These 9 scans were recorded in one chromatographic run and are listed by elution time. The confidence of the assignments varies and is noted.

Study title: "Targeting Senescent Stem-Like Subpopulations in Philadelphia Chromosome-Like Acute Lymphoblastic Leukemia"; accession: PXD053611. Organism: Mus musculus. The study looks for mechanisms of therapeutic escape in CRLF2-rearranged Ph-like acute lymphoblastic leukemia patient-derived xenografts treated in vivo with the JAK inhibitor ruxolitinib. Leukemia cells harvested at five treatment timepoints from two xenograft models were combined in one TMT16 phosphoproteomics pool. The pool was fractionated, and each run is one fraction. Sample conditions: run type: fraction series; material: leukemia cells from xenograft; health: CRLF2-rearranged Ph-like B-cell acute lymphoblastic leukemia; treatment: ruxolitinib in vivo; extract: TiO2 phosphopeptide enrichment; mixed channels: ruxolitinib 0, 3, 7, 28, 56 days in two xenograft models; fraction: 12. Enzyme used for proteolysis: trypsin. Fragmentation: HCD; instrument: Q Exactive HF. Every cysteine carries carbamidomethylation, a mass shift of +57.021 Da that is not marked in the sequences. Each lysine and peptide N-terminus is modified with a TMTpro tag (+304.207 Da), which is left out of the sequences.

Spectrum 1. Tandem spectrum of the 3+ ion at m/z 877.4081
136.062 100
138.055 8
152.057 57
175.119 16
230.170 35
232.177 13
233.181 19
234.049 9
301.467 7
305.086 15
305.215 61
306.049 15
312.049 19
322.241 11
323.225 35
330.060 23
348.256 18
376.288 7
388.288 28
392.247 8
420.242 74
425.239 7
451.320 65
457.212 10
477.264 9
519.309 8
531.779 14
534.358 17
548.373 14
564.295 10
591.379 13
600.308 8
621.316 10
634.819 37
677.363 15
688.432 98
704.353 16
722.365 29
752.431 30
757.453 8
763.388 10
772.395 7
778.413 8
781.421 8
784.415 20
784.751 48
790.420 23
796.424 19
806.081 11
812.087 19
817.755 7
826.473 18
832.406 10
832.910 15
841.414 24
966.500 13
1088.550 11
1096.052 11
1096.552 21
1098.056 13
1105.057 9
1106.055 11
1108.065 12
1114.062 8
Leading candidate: DGSGTPSRHS[Phospho]LSGSS[Phospho]PGM[Oxidation]K picked at isotope +1
Reliability: 50%
Other contenders: DGSGTPSRHS[Phospho]LSGS[Phospho]SPGM[Oxidation]K picked at isotope +1 (prob. 20%); DGSGTPSRHSLSGS[Phospho]S[Phospho]P[Oxidation]GMK picked at isotope +1 (prob. 5%); anything else (prob. 25%)
The doubt is over which residue is modified.
Fragment matches, assuming the first: y4-CH4SO (688.432) | b1 (420.242) | y1 (451.320) | tag ion (305.215) | b10-H3PO4^2 (634.819) | y4 (752.431) | b5 (722.365) | y2-CH4SO (534.358) | b5-H2O (704.353) | b8^2 (531.779) | y3-CH4SO (591.379) | b3 (564.295) | b4 (621.316) | b13-H3PO4^2 (763.388) | b2 (477.264) | a1 (392.247) | b9^2 (600.308)

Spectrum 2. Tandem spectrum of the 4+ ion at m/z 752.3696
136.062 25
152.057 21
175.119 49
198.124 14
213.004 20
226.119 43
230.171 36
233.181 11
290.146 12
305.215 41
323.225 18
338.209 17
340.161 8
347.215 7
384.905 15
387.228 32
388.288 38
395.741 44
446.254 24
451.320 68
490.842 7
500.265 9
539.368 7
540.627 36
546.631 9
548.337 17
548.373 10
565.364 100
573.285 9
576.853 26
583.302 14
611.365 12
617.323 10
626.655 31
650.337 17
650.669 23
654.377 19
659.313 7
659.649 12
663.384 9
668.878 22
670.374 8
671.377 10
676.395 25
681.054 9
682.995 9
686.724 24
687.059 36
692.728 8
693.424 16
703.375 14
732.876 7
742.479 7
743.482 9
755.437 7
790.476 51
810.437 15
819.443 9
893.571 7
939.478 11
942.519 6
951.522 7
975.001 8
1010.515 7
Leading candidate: RSKGDS[Phospho]DVS[Phospho]DEEAAPQNK picked at isotope +1
Reliability: 90%
Other contenders: -
Residues the ladder does not order: R1-D5, S6-A14
Fragment matches: y2 (565.364) | y1 (451.320) | y4 (790.476) | y4^2 (395.741) | tag ion (305.215) | y4-NH3^2 (387.228) | b5^2 (576.853) | y3-NH3 (676.395) | b7-H3PO4^2 (668.878) | y3 (693.424) | b5^3 (384.905) | b6-H3PO4^2 (611.365) | int. PQN (340.161) | y3^2 (347.215)

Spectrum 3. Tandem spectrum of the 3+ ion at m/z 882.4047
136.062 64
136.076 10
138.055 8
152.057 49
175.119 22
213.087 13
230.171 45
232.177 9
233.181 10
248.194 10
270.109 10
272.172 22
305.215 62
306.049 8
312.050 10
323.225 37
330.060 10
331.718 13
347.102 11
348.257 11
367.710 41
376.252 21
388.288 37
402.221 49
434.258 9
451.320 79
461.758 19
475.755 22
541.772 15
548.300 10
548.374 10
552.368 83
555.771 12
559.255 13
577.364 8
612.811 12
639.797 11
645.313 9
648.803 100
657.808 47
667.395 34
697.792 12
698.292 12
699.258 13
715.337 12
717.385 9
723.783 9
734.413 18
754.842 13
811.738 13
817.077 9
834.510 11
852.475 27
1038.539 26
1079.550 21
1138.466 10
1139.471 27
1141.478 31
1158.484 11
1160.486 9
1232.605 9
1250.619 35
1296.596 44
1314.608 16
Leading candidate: ASRDS[Phospho]FCADPDGEGQDTK picked at isotope +1
Reliability: 99%
Other contenders: -
Residues the ladder does not order: S2-D4, S5-D9, P10-D11, G12-E13, G14-Q15
Fragment matches: b9-H3PO4^2 (648.803) | y2 (552.368) | y1 (451.320) | tag ion (305.215) | b5-H3PO4^2 (402.221) | b9-H3PO4 (1296.596) | b4^2 (367.710) | y9 (1250.619) | y3 (667.395) | y5 (852.475) | y7 (1038.539) | b6-H3PO4^2 (475.755) | b1 (376.252) | b4 (734.413) | int. DP (213.087) | b11-H3PO4^2 (754.842) | b9^2 iso1 (698.292) | b9^2 (697.792) | b7-H3PO4^2 (555.771) | a1 (348.257) | int. CAD (347.102) | int. PDG (270.109) | y9-H2O (1232.605) | b4-NH3 (717.385)

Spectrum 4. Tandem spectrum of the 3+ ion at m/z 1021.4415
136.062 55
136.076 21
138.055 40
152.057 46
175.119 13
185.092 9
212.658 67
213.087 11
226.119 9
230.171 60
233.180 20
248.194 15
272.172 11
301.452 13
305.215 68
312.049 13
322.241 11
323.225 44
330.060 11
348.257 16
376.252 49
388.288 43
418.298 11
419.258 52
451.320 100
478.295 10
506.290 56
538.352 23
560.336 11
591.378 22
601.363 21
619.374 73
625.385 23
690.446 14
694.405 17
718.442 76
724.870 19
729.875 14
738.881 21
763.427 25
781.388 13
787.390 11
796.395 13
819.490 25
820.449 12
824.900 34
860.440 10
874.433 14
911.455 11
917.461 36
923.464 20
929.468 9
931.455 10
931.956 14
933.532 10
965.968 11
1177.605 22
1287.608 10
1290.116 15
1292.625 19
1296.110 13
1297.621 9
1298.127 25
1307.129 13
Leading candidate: NSLVTGGEDDRMS[Phospho]VNSGS[Phospho]S[Phospho]SSK
Reliability: 60%
Other contenders: NSLVTGGEDDRMS[Phospho]VNS[Phospho]GSS[Phospho]SSK (prob. 30%)
The doubt is over which residue is modified.
Fragment matches, assuming the first: y1 (451.320) | b4 (718.442) | b3 (619.374) | tag ion (305.215) | b2 (506.290) | b1 (419.258) | b13-H3PO4^2 (824.900) | b5 (819.490) | y3 (625.385) | y2 (538.352) | b9 (1177.605) | a3 (591.378) | b3-H2O (601.363) | b10 (1292.625) | b11^2 (724.870) | y4-H3PO4 (694.405) | b15-H3PO4^2 iso1 (931.956) | b14-H3PO4^2 (874.433) | a4 (690.446) | b12-H2O^2 (781.388) | b7 (933.532) | a2 (478.295) | b15-H3PO4^2 (931.455)

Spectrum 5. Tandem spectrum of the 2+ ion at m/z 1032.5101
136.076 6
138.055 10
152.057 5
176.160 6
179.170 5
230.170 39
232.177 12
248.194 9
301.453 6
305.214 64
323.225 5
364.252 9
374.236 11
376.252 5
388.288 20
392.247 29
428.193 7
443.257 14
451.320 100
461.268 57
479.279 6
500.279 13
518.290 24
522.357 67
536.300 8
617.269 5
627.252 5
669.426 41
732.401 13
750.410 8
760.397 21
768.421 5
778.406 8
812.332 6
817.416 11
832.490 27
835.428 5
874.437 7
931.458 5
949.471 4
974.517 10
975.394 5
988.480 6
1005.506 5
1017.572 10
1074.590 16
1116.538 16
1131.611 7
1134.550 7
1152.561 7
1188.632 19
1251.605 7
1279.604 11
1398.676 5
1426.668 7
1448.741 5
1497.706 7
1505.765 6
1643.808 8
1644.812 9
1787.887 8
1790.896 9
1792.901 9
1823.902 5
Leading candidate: SS[Phospho]GPYGGGGQYFAK
Reliability: 95%
Other contenders: -
Residues the ladder does not order: P4-Y5, G9-Q10
Fragment matches: y1 (451.320) | y2 (522.357) | tag ion (305.214) | b2-H3PO4 (461.268) | y3 (669.426) | b1 (392.247) | y4 (832.490) | b3-H3PO4 (518.290) | y9 (1188.632) | y7 (1074.590) | y6 (1017.572) | a1 (364.252) | b5-H3PO4 (778.406) | y8 (1131.611) | b10-H3PO4 (1134.550) | imm(Y) (136.076) | y12 (1505.765) | y11 (1448.741) | b6-H3PO4 (835.428) | b8-H3PO4 (949.471)

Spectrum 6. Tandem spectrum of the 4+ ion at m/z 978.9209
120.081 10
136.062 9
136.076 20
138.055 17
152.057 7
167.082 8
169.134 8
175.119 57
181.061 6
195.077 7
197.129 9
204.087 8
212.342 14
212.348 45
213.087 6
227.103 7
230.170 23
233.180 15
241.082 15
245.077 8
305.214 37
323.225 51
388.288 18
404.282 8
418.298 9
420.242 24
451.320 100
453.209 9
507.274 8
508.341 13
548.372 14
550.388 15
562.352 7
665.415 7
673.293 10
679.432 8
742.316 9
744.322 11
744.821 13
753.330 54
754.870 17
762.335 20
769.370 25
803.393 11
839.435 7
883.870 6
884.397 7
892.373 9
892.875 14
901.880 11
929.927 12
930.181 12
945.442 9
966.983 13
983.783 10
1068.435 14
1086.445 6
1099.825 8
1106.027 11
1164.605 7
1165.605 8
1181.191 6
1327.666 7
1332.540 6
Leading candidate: DSFDDRGPSLNPVLDY[Phospho]DHGSRSQES[Phospho]GYYDR picked at isotope +1
Reliability: 60%
Other contenders: DSFDDRGPSLNPVLDYDHGS[Phospho]RSQES[Phospho]GYYDR picked at isotope +1 (prob. 15%); DSFDDRGPSLNPVLDY[Phospho]DHGSRS[Phospho]QESGYYDR picked at isotope +1 (prob. 5%); anything else (prob. 20%)
The doubt is over which residue is modified.
Fragment matches, assuming the first: y1 (175.119) | tag ion (305.214) | b4 (769.370) | b1 (420.242) | imm(Y) (136.076) | y13-H3PO4^2 (762.335) | b11^2 (754.870) | b15^2 (966.983) | b12^2 (803.393) | y5 (673.293) | imm(F) (120.081) | y3 (453.209) | y6-H3PO4 (742.316) | b2 (507.274) | b5 (884.397) | y9-H3PO4 (1086.445)

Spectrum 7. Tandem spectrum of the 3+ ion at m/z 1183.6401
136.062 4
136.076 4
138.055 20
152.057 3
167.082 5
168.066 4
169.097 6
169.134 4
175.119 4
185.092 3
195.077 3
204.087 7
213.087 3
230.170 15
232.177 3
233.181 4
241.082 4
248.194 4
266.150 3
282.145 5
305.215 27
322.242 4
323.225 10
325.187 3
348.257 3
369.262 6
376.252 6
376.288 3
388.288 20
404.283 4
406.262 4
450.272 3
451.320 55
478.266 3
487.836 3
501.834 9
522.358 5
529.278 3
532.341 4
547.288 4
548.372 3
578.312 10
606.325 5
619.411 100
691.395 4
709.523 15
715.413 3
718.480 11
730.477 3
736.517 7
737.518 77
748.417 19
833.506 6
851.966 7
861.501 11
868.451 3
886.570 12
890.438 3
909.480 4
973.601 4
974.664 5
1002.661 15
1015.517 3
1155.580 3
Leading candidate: KPPAPPS[Phospho]PVQSQSPSTN[Deamidated]WSPAVPAK
Reliability: 20%
Other contenders: KPPAPPSPVQSQS[Phospho]PSTNWSPAVPAK picked at isotope +1 (prob. 20%); KPPAPPS[Phospho]PVQSQ[Deamidated]SPSTNWSPAVPAK (prob. 15%); KPPAPPS[Phospho]PVQSQSPSTNWSPAVPAK picked at isotope +1 (prob. 10%); anything else (prob. 35%)
Fragment matches, assuming the first: y3 (619.411) | b1 (737.518) | y1 (451.320) | tag ion (305.215) | b4 (1002.661) | a1 (709.523) | y6 (886.570) | y4 (718.480) | b4^2 (501.834) | int. PA (169.097) | b1^2 (369.262) | int. SP-H2O (167.082) | y2 (522.358) | a4 (974.664) | y7 (973.601) | int. PVQ (325.187) | int. SP (185.092) | int. PPA (266.150)

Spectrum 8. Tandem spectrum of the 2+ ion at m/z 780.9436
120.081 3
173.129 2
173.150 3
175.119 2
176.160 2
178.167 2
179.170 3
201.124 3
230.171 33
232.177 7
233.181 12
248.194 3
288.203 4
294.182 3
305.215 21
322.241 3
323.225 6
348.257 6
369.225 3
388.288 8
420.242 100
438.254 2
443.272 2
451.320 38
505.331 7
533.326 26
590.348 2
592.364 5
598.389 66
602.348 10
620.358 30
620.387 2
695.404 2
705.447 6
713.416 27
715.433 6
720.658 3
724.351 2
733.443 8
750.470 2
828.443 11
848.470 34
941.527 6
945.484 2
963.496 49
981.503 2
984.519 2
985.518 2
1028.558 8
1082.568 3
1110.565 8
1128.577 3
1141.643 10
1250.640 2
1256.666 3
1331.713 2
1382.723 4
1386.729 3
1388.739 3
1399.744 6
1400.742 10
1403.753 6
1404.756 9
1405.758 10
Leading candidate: DISIN[Deamidated]DFK
Reliability: 70%
Other contenders: DSIIN[Deamidated]DFK (prob. 5%); anything else (prob. 25%)
These differ by one swap of neighbours.
Fragment matches, assuming the first: b1 (420.242) | y2 (598.389) | b6 (963.496) | y1 (451.320) | b5 (848.470) | b3 (620.358) | y3 (713.416) | b2 (533.326) | tag ion (305.215) | y4 (828.443) | y7 (1141.643) | b3-H2O (602.348) | b4 (733.443) | b7 (1110.565) | y6 (1028.558) | a2 (505.331) | a4 (705.447) | y5 (941.527) | b4-H2O (715.433) | a3 (592.364) | imm(F) (120.081) | a7 (1082.568) | int. IS (201.124) | b6-H2O (945.484) | y3-H2O (695.404) | int. IS-CO (173.129)

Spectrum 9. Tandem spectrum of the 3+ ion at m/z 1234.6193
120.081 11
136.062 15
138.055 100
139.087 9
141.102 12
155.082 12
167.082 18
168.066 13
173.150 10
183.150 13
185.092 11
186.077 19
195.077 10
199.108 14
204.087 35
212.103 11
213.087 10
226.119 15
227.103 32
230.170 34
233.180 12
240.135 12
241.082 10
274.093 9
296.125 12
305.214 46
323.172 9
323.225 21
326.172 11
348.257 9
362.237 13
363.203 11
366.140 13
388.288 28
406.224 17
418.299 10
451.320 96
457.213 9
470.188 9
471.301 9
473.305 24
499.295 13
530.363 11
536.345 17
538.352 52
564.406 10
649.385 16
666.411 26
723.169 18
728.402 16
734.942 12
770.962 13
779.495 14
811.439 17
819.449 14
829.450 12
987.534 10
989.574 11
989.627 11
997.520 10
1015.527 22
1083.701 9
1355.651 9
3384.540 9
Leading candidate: GHTQTWPDTSSPEVMQTQVES[Phospho]PLLQSK picked at isotope +2
Reliability: 50%
Other contenders: GHTQTWPDTSS[Phospho]PEVMQTQVESPLLQSK picked at isotope +2 (prob. 25%); GHTQTWPDTS[Phospho]SPEVMQTQVESPLLQSK picked at isotope +2 (prob. 5%); anything else (prob. 20%)
The doubt is over which residue is modified.
Fragment matches, assuming the first: y1 (451.320) | y2 (538.352) | tag ion (305.214) | y3 (666.411) | b6 (1015.527) | b5-H2O^2 (406.224) | b5-H2O (811.439) | y3-NH3 (649.385) | b4 (728.402) | y4 (779.495) | b1 (362.237) | b2 (499.295) | b5 (829.450) | y6 (989.627) | int. PEV (326.172) | b6-H2O (997.520) | a6 (987.534) | a2 (471.301) | b22-H3PO4^2 (1355.651) | int. PEVM (457.213)